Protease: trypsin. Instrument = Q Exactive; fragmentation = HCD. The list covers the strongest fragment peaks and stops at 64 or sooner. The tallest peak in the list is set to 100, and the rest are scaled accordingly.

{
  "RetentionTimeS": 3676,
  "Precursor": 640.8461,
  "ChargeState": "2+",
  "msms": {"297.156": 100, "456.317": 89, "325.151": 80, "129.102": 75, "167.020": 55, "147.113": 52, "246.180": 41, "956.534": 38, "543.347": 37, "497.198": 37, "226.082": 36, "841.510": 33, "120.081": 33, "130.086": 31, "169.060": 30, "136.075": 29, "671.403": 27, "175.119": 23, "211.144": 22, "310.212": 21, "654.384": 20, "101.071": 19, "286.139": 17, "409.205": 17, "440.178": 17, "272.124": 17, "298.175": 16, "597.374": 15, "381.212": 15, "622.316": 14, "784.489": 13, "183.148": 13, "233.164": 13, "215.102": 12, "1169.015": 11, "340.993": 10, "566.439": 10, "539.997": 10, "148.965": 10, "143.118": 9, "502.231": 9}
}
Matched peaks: 147.113 is y1, 246.180 is y2, 456.317 is y4, 543.347 is y5, 671.403 is y6, 784.489 is y7, 841.510 is y8, 956.534 is y9, 169.060 is b2, 226.082 is b3, 325.151 is b4, 440.178 is b5, 497.198 is b6, 129.102 is y1-H2O, 130.086 is y1-NH3, 654.384 is y6-NH3, 297.156 is a4, 183.148 is int PI-CO, 211.144 is int PI, 215.102 is int VD, 272.124 is int GVD, 286.139 is int DGL, 298.175 is int SPI, 310.212 is int PIV, 101.071 is imm. Q
Call: AN(-17.03)GVDGLQSPIVK
P(correct): 75%
Observed mass: 1279.678 Da